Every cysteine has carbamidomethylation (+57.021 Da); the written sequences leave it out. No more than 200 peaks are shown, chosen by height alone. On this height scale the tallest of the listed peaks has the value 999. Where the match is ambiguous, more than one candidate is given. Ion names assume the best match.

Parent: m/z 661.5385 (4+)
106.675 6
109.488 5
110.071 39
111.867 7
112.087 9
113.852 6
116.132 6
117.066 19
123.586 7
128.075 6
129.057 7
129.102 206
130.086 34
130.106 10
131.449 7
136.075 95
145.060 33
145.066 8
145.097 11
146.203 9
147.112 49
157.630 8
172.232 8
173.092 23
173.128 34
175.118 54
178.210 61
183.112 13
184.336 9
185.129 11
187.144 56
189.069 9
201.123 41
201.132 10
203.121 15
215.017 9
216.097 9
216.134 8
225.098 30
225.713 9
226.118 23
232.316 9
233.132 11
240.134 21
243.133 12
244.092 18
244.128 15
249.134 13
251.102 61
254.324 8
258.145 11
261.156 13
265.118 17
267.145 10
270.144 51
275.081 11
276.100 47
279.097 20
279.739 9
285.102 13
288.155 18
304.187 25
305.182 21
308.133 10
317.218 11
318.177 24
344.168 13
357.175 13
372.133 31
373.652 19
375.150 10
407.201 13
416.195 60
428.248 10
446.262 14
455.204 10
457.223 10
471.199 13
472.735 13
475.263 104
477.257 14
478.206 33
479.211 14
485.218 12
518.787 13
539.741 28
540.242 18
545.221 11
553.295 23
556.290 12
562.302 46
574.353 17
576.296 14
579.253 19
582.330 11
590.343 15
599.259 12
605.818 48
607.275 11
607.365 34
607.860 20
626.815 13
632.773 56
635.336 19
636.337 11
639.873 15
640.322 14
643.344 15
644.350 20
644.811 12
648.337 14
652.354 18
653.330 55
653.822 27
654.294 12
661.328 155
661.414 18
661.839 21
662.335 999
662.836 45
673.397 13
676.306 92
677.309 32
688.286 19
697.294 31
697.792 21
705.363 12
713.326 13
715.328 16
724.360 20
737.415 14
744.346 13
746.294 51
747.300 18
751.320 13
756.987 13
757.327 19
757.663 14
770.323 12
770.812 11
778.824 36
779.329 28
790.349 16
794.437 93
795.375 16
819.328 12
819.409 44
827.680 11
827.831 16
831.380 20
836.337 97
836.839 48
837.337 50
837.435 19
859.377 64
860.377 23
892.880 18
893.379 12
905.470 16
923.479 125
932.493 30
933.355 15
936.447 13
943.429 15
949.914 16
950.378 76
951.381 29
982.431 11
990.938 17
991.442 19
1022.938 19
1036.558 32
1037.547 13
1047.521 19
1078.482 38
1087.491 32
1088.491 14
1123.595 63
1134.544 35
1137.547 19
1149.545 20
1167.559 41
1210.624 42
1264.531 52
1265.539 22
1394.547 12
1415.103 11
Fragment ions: 147.112 (y1), 261.156 (y2), 318.177 (y3), 478.206 (y4), 579.253 (y5), 676.306 (y6), 836.337 (y7), 950.378 (y8), 1078.482 (y9), 539.741 (y9++), 1264.531 (y11), 632.773 (y11++), 697.294 (y12++), 778.824 (y13++), 892.880 (y15++), 1022.938 (y17++), 756.987 (y19+++), 145.060 (b2), 276.100 (b3), 599.259 (b6), 746.294 (b7), 373.652 (b7++), 859.377 (b8), 1087.491 (b10), 129.102 (y1-H2O), 130.086 (y1-NH3), 244.128 (y2-NH3), 933.355 (y8-NH3), 688.286 (y12-H2O++), 827.831 (y14-NH3++), 990.938 (y17-CH4SO++), 795.375 (b8-CH4SO), 117.066 (a2), 831.380 (a8), 372.133 (int. SHM[Oxidation]), 455.204 (int. MVSH), 471.199 (int. VSHM[Oxidation]), 485.218 (int. SHM[Oxidation]I), 110.071 (imm(H)), 136.075 (imm(Y)), 130.106 (y1-H2O isotope), 479.211 (y4 isotope), 540.242 (y9++ isotope), 677.309 (y6 isotope), 697.792 (y12++ isotope), 747.300 (b7 isotope), 757.327 (y19+++ isotope), 757.663 (y19+++ 2nd isotope), 779.329 (y13++ isotope), 837.337 (y7 isotope), 860.377 (b8 isotope), 893.379 (y15++ isotope), 951.381 (y8 isotope), 991.442 (y17-CH4SO++ isotope), 1088.491 (b10 isotope), 1265.539 (y11 isotope)
Best match: SGMVSHM[Oxidation]IIDYEGEKNCPTCGNK
ID confidence: 0.98
Modifications: oxidation on M7 | Chemical formula: C107H171N31O39S4 | Precursor mass error: +0.6 ppm | Bonds covered: 18 of 22 | Measured neutral mass: 2642.125 Da | Order not shown by the fragments: S1-G2, S5-H6, I9-D10, G13-E14

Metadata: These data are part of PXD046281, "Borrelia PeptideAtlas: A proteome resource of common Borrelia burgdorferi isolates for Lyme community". Sample from Borreliella burgdorferi. Experimental condition: run type: fraction series; strain: B31-5A4; extract: total proteome, high pH reversed-phase fractionation; fraction: fraction 1.